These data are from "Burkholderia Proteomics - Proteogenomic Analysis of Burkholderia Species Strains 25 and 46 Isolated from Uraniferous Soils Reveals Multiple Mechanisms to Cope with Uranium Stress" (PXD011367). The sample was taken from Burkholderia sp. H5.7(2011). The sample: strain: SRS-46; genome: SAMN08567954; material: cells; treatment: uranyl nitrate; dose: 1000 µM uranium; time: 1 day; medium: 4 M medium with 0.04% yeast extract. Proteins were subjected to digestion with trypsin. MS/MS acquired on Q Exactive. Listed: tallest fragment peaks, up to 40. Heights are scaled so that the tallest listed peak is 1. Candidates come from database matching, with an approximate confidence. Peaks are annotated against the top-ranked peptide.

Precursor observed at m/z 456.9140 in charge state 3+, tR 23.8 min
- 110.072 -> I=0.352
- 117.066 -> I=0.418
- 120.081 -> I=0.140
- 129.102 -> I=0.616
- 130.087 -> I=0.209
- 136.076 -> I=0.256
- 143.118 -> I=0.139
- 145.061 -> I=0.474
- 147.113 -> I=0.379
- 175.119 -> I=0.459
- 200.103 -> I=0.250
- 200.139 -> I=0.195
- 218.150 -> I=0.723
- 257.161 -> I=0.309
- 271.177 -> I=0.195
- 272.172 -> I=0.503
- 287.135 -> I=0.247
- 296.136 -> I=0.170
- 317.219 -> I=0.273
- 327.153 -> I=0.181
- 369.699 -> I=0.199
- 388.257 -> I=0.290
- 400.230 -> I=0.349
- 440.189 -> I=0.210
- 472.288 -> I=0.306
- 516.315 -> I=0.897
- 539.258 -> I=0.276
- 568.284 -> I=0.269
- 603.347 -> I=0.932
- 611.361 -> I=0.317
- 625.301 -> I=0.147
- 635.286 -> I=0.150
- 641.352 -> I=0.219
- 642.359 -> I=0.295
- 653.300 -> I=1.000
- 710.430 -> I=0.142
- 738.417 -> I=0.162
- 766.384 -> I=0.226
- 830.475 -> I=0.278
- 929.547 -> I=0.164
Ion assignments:
- y1 +K, 147.113
- y2 +A, 218.150
- y3 +V, 317.219
- y4 +A, 388.257
- y6 +GA, 516.315
- y7 +S, 603.347
- y9 +NI, 830.475
- y10 +V, 929.547
- y14²⁺, 641.352
- b2 +SG, 145.061
- b5 +GTH, 440.189
- b6 +V, 539.258
- b7 +N, 653.300
- b7²⁺, 327.153
- b8 +I, 766.384
- y1-H2O, 129.102
- y1-NH3, 130.087
- y2-H2O, 200.139
- b7-H2O, 635.286
- a2, 117.066
- internal-GAA, 200.103
- internal-SGAA, 287.135
- internal-GTH, 296.136
- imm(H), 110.072
Candidate peptides:
#1 SGGTHVNISGAAVAK | 99%
Elemental formula: C57H97N19O20
Share of listed intensity explained: 69%
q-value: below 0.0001
Order not fixed by the main ion series: G3-H5, G10-A11